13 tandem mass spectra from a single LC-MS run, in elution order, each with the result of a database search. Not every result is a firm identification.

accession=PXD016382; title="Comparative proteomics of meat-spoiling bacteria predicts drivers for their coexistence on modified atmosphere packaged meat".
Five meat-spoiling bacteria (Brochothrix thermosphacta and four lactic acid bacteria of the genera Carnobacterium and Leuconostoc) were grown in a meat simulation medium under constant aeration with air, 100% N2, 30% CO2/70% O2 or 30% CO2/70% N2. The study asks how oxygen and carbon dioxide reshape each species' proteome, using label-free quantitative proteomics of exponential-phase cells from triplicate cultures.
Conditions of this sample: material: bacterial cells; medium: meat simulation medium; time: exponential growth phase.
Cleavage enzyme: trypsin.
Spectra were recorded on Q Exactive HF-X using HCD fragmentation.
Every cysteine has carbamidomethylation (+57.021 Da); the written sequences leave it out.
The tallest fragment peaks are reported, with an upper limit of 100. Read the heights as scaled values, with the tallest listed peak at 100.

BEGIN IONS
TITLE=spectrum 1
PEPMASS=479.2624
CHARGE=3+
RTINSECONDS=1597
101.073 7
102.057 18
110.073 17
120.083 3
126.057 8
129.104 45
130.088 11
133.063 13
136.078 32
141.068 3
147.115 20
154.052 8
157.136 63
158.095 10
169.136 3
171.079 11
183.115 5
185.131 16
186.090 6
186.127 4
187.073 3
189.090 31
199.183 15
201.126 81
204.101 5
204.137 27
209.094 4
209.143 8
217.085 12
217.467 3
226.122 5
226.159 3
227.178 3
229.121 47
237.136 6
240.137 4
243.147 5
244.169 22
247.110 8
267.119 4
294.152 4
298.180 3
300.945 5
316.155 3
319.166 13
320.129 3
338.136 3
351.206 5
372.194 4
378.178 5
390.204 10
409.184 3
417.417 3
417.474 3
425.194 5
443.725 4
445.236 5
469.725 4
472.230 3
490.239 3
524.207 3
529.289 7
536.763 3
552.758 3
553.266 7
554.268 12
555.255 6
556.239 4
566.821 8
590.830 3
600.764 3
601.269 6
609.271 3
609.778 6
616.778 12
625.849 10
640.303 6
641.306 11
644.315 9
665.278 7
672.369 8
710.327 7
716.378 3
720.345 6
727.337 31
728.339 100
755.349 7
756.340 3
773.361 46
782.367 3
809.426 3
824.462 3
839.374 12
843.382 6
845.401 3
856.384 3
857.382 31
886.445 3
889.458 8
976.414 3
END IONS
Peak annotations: no assignments
Putative peptide: not identified

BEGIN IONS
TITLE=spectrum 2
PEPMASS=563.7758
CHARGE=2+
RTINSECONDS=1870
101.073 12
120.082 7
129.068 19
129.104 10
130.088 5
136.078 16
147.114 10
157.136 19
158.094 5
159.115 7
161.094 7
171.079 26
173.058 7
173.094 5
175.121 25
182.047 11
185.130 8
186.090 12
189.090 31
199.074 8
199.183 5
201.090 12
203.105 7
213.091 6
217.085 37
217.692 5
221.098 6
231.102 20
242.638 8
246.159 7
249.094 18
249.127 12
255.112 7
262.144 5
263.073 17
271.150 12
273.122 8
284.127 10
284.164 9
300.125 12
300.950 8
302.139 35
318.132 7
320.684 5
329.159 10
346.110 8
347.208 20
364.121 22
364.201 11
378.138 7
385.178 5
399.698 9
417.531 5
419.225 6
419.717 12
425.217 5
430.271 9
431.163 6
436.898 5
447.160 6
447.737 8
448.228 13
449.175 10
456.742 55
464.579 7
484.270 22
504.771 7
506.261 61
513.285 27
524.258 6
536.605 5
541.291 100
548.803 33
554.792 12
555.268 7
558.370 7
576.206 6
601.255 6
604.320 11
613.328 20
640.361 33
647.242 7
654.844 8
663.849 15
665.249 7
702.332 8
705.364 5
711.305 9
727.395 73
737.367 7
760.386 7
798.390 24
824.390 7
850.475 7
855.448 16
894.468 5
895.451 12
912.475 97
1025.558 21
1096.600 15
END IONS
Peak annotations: y8^2 (506.261) | y1 (175.121) | y6 (798.390) | Imm-Y (136.078) | b3 (329.159) | y6^2 (399.698) | b6 (702.332) | Imm-F (120.082) | b2 (173.058) | y1-NH3 (158.094) | y3 (425.217)
Putative peptide: DGRPFEYSR, very weak
Likely interfering peptide: TDM(ox)TEAIGQSVGHTAR (3+), giving b2 (217.085) | y2 (246.159) | y3 (347.208) | b3 (364.121) | y4 (484.270) | y5 (541.291) | y6 (640.361) | b6 (665.249) | y7 (727.395) | y9 (912.475) | y10 (1025.558) | y11 (1096.600)

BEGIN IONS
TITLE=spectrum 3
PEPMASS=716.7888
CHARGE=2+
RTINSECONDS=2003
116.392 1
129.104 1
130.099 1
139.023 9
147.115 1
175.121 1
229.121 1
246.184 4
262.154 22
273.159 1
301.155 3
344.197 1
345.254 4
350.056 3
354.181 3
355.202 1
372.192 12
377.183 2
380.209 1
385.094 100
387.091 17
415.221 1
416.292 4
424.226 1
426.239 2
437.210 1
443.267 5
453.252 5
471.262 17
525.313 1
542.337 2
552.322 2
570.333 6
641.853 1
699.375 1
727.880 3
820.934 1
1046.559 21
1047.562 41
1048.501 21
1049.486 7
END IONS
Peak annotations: no assignments
Putative peptide: no peptide assigned

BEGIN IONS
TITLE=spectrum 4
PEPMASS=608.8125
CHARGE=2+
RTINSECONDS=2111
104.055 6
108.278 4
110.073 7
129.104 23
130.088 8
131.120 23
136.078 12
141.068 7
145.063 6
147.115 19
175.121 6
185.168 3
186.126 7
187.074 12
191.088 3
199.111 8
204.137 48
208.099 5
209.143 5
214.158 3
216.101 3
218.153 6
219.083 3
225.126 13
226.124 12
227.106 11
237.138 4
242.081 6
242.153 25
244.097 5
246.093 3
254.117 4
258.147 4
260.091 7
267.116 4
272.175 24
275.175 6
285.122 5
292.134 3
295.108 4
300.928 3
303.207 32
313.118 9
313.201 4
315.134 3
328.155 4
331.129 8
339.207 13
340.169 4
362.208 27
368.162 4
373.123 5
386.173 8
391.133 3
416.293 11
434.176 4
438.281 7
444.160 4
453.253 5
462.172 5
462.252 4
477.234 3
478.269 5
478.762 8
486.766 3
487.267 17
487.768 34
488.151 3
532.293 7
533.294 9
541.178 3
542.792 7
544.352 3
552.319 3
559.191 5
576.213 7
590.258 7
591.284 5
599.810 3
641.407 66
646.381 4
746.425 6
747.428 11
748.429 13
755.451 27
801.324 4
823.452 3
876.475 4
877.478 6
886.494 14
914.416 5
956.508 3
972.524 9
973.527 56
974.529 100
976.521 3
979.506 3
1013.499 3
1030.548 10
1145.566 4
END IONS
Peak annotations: no assignments
Putative peptide: unidentified

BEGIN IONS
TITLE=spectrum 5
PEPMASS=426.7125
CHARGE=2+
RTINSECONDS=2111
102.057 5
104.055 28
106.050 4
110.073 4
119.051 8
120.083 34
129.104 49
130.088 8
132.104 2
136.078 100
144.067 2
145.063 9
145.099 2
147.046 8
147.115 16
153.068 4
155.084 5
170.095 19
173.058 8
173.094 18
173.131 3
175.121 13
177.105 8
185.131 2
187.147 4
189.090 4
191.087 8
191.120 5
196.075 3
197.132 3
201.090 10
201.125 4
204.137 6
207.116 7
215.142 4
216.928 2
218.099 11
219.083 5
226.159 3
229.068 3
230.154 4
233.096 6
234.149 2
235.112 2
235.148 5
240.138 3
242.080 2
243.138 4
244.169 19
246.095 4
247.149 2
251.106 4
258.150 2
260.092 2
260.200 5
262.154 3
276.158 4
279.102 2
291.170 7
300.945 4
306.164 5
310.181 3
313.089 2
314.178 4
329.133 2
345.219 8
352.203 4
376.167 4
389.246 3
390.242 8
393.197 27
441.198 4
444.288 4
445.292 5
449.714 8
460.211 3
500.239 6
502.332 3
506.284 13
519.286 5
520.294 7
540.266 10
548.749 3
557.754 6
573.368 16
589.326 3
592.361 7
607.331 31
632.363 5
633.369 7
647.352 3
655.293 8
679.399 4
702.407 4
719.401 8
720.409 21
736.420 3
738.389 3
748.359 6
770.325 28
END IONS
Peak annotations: y5 (607.331) | Imm-M (104.055) | y3 (393.197) | y4 (506.284) | y1 (175.121) | a2 (218.099) | b2 (246.095) | y3-NH3 (376.167) | y5-H2O (589.326) | b2-NH3 (229.068) | y2 (262.154) | b3-H2O (329.133)
Putative peptide: NMTIMSR, moderate

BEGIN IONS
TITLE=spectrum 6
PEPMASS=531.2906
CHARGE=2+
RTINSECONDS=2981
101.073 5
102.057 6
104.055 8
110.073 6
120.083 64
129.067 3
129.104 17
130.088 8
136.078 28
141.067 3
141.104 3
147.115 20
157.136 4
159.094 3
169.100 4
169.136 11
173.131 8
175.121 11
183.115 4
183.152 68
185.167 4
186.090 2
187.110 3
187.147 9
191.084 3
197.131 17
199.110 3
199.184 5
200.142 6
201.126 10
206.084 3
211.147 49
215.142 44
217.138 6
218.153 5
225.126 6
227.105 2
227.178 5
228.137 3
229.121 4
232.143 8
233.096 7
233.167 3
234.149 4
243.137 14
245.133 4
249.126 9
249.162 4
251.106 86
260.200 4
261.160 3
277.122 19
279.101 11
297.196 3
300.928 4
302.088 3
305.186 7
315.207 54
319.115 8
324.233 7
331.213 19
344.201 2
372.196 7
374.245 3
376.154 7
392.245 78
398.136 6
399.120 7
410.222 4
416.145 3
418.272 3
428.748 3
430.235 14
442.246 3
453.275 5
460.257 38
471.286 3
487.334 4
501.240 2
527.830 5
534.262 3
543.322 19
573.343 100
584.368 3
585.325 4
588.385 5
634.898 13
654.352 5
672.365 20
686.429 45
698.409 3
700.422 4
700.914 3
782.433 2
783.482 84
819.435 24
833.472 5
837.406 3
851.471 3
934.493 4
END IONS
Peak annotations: y5 (573.343) | a2 (251.106) | y7 (783.482) | y7^2 (392.245) | y6 (686.429) | y4 (460.257) | Imm-Y (136.078) | y3 (331.213) | y1 (175.121) | b2 (279.101) | y2 (232.143) | b3 (376.154) | int(PLI) (324.233) | Imm-E (102.057) | int(PLIE) (453.275) | y4-H2O (442.246)
Putative peptide: DYPLIEVGR, strong
Backbone bonds with an ion: 7 of 8; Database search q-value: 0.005; Order taken from the database: D1-Y2
Likely interfering peptide: ELFEIDPAK (2+), giving y1 (147.115) | y2 (218.153) | b2 (243.137) | y3 (315.207) | y4 (430.235) | y5 (543.322) | y6 (672.365) | y7 (819.435)

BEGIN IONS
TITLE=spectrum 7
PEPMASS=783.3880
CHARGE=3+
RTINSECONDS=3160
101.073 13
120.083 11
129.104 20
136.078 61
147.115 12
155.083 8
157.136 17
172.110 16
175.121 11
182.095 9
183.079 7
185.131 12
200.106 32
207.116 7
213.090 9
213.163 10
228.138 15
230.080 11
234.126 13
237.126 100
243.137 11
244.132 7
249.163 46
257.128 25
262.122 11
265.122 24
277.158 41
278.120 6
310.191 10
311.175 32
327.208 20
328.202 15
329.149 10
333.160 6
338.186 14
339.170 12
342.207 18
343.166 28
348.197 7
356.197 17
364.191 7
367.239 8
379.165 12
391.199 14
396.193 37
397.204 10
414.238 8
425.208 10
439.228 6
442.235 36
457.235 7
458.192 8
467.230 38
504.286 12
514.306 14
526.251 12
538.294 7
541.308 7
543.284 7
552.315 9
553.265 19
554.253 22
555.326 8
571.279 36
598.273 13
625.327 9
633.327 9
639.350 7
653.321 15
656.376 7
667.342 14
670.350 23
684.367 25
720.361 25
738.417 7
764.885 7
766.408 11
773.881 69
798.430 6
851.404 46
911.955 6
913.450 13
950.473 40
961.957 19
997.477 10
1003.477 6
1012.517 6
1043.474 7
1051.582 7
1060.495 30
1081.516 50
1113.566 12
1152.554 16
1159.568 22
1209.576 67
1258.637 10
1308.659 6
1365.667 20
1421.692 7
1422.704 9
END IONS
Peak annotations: no assignments
Putative peptide: none found

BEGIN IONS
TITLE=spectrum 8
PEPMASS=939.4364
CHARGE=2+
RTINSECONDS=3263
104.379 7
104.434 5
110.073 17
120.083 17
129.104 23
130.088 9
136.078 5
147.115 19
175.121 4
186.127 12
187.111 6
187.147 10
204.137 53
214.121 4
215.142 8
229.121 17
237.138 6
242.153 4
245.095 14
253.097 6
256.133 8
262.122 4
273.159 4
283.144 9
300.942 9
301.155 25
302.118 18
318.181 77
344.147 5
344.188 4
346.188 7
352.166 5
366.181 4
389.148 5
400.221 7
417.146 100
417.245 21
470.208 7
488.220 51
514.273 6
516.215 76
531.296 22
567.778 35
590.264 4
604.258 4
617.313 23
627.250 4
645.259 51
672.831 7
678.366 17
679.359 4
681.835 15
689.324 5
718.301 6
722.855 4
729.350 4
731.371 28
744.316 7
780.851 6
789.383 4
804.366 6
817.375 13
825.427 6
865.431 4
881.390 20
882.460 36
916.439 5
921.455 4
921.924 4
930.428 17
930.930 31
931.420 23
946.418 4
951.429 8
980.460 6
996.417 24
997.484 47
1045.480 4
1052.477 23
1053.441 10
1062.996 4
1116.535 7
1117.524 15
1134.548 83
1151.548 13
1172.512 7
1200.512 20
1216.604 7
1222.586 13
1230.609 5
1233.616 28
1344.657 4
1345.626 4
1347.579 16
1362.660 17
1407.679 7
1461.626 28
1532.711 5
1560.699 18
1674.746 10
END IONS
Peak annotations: no assignments
Putative peptide: none found

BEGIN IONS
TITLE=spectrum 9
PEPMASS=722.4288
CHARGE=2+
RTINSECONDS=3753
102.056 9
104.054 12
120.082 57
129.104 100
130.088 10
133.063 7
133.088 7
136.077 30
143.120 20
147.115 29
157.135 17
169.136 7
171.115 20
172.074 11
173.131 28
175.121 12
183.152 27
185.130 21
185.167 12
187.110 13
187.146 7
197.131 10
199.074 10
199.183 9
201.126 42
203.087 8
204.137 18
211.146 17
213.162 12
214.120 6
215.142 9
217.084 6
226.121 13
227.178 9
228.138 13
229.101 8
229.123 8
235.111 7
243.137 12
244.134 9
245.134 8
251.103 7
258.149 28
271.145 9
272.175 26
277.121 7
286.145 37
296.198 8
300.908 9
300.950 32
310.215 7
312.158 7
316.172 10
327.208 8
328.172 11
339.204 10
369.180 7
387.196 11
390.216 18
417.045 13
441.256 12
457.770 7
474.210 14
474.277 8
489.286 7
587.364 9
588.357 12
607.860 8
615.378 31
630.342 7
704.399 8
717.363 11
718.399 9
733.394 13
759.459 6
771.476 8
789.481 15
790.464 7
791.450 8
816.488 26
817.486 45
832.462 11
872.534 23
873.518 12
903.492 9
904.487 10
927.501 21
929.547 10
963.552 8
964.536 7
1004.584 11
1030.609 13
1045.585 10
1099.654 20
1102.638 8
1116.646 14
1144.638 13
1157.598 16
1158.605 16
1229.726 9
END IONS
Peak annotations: no assignments
Putative peptide: no reliable match

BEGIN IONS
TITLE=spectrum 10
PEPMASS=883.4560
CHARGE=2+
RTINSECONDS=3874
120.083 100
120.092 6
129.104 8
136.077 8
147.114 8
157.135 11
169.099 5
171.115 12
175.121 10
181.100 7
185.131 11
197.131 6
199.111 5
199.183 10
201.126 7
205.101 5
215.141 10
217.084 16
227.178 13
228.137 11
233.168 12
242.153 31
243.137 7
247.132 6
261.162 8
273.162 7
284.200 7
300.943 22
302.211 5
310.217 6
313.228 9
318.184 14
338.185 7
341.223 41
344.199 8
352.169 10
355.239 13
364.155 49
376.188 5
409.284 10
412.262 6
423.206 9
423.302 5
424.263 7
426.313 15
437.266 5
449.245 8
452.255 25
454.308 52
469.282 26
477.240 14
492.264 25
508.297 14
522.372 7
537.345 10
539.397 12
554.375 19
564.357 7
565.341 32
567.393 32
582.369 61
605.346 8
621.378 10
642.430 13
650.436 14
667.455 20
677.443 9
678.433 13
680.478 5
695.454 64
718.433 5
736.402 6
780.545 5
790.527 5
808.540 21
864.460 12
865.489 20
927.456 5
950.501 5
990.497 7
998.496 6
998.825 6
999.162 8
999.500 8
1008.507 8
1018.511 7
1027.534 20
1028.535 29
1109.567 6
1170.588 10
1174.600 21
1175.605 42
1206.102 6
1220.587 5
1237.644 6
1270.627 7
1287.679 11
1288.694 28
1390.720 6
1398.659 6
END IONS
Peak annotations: no assignments
Putative peptide: no confident match

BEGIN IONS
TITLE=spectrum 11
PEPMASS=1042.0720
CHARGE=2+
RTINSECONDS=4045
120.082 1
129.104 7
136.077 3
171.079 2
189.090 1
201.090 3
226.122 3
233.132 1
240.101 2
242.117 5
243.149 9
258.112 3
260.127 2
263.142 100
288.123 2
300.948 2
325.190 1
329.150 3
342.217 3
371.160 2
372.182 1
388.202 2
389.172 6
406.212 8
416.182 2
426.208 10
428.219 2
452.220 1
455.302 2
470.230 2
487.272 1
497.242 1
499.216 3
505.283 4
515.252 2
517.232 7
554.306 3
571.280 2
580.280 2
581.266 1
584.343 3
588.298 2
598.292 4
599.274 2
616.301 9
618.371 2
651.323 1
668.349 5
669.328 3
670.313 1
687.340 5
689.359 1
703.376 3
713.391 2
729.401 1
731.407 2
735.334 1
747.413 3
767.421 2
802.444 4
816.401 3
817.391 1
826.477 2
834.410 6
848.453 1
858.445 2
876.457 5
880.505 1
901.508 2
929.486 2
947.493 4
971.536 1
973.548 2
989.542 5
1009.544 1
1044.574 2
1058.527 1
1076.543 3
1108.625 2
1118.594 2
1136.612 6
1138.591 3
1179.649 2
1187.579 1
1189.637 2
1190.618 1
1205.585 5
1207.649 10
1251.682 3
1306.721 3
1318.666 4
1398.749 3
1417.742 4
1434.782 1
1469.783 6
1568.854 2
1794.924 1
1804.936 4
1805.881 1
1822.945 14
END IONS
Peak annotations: no assignments
Putative peptide: unknown

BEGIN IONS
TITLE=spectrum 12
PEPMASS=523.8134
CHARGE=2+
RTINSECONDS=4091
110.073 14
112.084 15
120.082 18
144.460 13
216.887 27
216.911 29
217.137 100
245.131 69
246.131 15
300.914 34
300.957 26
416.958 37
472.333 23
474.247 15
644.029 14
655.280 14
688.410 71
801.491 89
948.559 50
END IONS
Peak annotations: no assignments
Putative peptide: no peptide assigned

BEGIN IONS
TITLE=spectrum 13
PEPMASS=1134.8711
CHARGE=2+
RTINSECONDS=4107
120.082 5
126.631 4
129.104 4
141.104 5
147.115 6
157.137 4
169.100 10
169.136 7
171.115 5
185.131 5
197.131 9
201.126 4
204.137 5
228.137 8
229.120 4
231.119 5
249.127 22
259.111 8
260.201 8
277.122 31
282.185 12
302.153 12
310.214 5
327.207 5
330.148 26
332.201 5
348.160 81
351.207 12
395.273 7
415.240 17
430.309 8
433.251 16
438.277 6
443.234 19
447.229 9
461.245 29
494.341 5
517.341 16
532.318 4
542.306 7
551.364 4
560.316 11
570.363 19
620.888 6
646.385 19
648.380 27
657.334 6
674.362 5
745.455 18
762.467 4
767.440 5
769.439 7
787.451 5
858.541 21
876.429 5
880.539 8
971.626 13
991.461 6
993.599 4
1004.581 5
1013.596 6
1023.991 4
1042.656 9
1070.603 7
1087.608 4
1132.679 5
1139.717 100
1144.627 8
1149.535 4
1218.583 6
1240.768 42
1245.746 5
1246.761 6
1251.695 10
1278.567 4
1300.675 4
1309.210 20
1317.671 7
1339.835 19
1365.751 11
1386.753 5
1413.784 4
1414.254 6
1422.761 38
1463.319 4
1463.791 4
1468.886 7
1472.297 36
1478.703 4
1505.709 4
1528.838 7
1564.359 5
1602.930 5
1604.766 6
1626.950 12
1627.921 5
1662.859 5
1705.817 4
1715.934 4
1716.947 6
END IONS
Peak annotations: no assignments
Putative peptide: no peptide assigned